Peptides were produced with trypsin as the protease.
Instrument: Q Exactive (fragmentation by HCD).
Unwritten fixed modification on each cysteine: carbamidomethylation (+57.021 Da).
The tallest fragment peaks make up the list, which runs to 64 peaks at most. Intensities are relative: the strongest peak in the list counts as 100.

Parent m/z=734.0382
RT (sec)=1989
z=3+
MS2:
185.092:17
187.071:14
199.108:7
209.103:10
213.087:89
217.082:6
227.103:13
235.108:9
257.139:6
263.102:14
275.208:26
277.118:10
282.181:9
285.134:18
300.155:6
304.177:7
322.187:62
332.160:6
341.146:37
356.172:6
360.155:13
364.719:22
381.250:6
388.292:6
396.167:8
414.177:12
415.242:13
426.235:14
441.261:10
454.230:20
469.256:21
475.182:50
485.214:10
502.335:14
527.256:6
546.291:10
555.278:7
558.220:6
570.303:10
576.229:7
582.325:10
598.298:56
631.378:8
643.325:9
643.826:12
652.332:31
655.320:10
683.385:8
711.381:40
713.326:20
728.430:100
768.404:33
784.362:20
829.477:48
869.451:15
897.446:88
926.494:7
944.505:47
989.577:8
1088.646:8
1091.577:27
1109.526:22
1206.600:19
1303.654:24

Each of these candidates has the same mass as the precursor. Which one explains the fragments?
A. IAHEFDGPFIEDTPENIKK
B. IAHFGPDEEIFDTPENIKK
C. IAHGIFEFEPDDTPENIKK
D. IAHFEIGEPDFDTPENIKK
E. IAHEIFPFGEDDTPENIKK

Result: D, IAHFEIGEPDFDTPENIKK.

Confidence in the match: 0.99
Peak labels:
y6 728.430
internal-PD 213.087
b8 897.446
b3 322.187
b5 598.298
internal-PDFD 475.182
y7 829.477
y8 944.505
b6 711.381
internal-PEN 341.146
b7 768.404
y11²⁺ 652.332
y9 1091.577
y2 275.208
y11 1303.654
b10 1109.526
y6²⁺ 364.719
b4 469.256
internal-PENI 454.230
y10 1206.600
internal-HF 285.134
internal-PD-CO 185.092
a8 869.451
internal-DF 263.102
internal-GE 187.071
y4 502.335
y7²⁺ 415.242
internal-EP 227.103
internal-PDF 360.155
internal-HFE 414.177
y11-H2O²⁺ 13C 643.826
internal-AHFE 485.214
a4 441.261
y9²⁺ 546.291
a5 570.303
internal-FE 277.118
internal-PENIK 582.325
internal-AH 209.103
y11-H2O²⁺ 643.325
internal-DF-CO 235.108
a6 683.385
y5 631.378
internal-HFE-H2O 396.167
b3-H2O 304.177
y8-H2O 926.494
internal-TP 199.108
internal-PDFDT 576.229
internal-DT 217.082
internal-HF-CO 257.139
internal-AHF 356.172
y3 388.292
internal-EIG 300.155